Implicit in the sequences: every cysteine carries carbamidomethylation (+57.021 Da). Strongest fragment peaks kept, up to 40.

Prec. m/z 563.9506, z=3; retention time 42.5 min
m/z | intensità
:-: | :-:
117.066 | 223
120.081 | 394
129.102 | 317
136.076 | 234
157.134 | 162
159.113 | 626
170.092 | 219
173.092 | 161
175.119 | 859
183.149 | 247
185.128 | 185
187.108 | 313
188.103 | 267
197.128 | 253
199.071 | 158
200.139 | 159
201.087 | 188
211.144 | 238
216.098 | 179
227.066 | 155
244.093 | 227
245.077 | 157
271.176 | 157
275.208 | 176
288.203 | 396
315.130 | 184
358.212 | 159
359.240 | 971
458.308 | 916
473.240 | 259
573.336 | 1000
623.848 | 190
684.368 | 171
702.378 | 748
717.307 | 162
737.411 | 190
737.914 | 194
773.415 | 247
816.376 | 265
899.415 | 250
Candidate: VPIFDEDTAEDVALR
Assignment confidence: 0.99
Monoisotopic mass: 1688.8257 Da | Precursor mass error: +2.5 ppm | Explained intensity: 69% | Backbone bonds with an ion: 9 of 14 | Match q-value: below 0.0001 | From protein: Phosphoribosylglycinamide formyltransferase (purN, B6EJU4) | Organism: Aliivibrio salmonicida | Stretches of unproven order: V1-P2, I3-D7
Explained peaks: [(120.081, "F immonium"), (157.134, "internal AL-28"), (173.092, "internal TA"), (175.119, "y1"), (183.149, "internal PI-28"), (185.128, "internal AL"), (197.128, "b2"), (201.087, "internal AE"), (211.144, "internal PI"), (227.066, "internal DE-18"), (245.077, "internal DE"), (271.176, "y2-17"), (288.203, "y2"), (358.212, "internal PIF"), (359.240, "y3"), (458.308, "y4"), (473.240, "internal PIFD"), (573.336, "y5"), (684.368, "y6-18"), (702.378, "y6"), (717.307, "internal PIFDED"), (773.415, "y7"), (816.376, "b7"), (899.415, "b8-18")]

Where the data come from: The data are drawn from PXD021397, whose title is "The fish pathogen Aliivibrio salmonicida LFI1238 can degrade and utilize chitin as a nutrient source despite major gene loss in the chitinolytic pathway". The sample derives from Aliivibrio salmonicida LFI1238. Conditions of this sample: strain: LFI1238; medium: minimal medium with 1% beta-chitin as sole carbon source; time: mid-exponential phase. Digestion protease: trypsin. The mass spectrometer used was Q Exactive, with HCD as the fragmentation method.